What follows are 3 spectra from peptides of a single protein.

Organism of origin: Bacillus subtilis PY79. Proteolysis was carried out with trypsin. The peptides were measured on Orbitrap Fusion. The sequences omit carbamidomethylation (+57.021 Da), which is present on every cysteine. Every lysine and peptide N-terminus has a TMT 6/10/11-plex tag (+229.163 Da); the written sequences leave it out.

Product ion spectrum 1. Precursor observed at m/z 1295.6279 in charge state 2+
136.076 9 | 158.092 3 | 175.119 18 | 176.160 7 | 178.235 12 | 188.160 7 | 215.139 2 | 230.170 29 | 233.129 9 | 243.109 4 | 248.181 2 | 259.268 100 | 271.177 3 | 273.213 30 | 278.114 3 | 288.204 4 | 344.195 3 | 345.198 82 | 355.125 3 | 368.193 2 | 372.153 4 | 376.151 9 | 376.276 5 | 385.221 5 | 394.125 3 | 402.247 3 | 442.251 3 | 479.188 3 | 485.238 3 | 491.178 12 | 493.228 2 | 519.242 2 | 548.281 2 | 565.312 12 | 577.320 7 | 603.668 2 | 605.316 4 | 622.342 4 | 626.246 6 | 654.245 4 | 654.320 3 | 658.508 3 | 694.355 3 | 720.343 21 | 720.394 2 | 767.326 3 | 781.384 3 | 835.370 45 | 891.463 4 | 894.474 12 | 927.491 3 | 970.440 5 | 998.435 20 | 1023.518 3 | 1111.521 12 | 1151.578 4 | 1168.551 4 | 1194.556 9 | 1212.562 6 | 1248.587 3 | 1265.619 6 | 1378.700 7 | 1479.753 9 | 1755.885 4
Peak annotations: [(136.076, "imm Y"), (158.092, "y1-NH3"), (175.119, "y1"), (215.139, "internal LT"), (230.170, "intact tag"), (243.109, "internal NQ"), (271.177, "y2-NH3"), (278.114, "internal YN"), (288.204, "y2"), (345.198, "b1"), (372.153, "internal NQE"), (376.151, "internal PYD"), (385.221, "y3-NH3"), (394.125, "internal YDD"), (402.247, "y3"), (442.251, "b2"), (485.238, "internal INQE"), (491.178, "internal PYDD"), (493.228, "internal DYLT"), (548.281, "y4-NH3"), (565.312, "y4"), (577.320, "a3"), (605.316, "b3"), (654.245, "internal PYDDY"), (694.355, "y5"), (720.343, "b4"), (767.326, "internal PYDDYL"), (781.384, "y6"), (835.370, "b5"), (894.474, "y7"), (970.440, "a6"), (998.435, "b6"), (1023.518, "y8"), (1111.521, "b7"), (1151.578, "y9"), (1194.556, "b8-H2O"), (1212.562, "b8"), (1248.587, "y10-NH3"), (1265.619, "y10"), (1378.700, "y11"), (1479.753, "y12"), (1755.885, "y14")]
Peptide candidates:
1. DPYDDYLTINQELSEYNLR | 99%

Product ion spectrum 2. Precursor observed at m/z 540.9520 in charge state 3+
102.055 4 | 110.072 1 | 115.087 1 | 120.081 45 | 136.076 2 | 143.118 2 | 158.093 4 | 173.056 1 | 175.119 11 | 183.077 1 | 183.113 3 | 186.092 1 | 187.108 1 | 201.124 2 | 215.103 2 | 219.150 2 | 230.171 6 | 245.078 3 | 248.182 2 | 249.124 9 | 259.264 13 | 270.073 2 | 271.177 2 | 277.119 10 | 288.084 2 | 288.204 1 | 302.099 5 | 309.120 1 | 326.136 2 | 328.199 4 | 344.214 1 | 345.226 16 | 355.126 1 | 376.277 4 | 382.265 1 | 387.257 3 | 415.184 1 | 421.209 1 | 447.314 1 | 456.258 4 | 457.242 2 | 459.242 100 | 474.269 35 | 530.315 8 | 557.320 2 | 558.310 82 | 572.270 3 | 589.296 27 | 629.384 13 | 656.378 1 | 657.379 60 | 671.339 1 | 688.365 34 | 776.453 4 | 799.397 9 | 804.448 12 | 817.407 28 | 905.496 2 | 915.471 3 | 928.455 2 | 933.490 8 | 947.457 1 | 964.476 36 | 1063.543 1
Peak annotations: [(102.055, "imm E"), (120.081, "imm F"), (158.093, "y1-NH3"), (173.056, "internal GD"), (175.119, "y1"), (187.108, "internal DV-CO"), (215.103, "internal DV"), (230.171, "intact tag"), (245.078, "internal DE"), (249.124, "internal FE-CO"), (271.177, "y2-NH3"), (277.119, "internal FE"), (288.204, "y2"), (302.099, "internal DEG"), (328.199, "y3-NH3"), (344.214, "b2"), (345.226, "y3"), (415.184, "internal DEGL"), (456.258, "y4-H2O"), (457.242, "y4-NH3"), (459.242, "b3"), (474.269, "y4"), (530.315, "a4"), (558.310, "b4"), (572.270, "y5-NH3"), (589.296, "y5"), (629.384, "a5"), (657.379, "b5"), (671.339, "y6-NH3"), (688.365, "y6"), (776.453, "a6"), (799.397, "y7-H2O"), (804.448, "b6"), (817.407, "y7"), (905.496, "a7"), (933.490, "b7"), (947.457, "y8-NH3"), (964.476, "y8"), (1063.543, "y9")]
Peptide candidates:
1. GGDVVFEVDEGLR | 99%

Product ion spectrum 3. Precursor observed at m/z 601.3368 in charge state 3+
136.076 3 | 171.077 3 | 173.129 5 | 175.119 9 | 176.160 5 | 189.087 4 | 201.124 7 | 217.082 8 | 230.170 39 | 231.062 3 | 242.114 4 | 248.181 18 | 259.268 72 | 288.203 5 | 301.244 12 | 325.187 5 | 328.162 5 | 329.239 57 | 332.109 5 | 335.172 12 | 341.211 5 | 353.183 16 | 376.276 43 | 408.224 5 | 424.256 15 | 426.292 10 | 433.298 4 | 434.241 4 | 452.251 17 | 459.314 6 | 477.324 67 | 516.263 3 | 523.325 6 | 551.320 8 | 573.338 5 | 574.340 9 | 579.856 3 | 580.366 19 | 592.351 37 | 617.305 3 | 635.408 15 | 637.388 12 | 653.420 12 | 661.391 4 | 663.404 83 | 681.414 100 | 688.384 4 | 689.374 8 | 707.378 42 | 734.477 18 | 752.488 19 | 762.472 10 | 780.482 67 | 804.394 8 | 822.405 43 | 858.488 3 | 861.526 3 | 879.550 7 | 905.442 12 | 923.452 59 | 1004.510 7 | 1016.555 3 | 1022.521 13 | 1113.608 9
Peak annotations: [(173.129, "internal TV-CO"), (189.087, "internal TD-CO"), (201.124, "internal TV"), (217.082, "internal TD"), (230.170, "intact tag"), (231.062, "internal DD"), (301.244, "a1"), (329.239, "b1"), (332.109, "internal TDD"), (353.183, "internal PPGT"), (376.276, "y1"), (426.292, "b2"), (452.251, "internal PPGTV"), (459.314, "y2-H2O"), (477.324, "y2"), (551.320, "internal PPGTVV"), (574.340, "y3-H2O"), (580.366, "b4"), (592.351, "y3"), (653.420, "a5"), (663.404, "b5-H2O"), (681.414, "b5"), (689.374, "y4-H2O"), (707.378, "y4"), (752.488, "a6"), (762.472, "b6-H2O"), (780.482, "b6"), (804.394, "y5-H2O"), (822.405, "y5"), (879.550, "b7"), (905.442, "y6-H2O"), (923.452, "y6"), (1004.510, "y7-H2O"), (1022.521, "y7")]
Peptide candidates:
1. VPPGTVVTDDDTK | 99%

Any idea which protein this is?
GTPase Obg (obg, P20964).

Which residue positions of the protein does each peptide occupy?
GGDVVFEVDEGLR (41-53), VPPGTVVTDDDTK (89-101), DPYDDYLTINQELSEYNLR (253-271).

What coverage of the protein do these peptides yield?
Sequence coverage: 45/428 residues, 11%.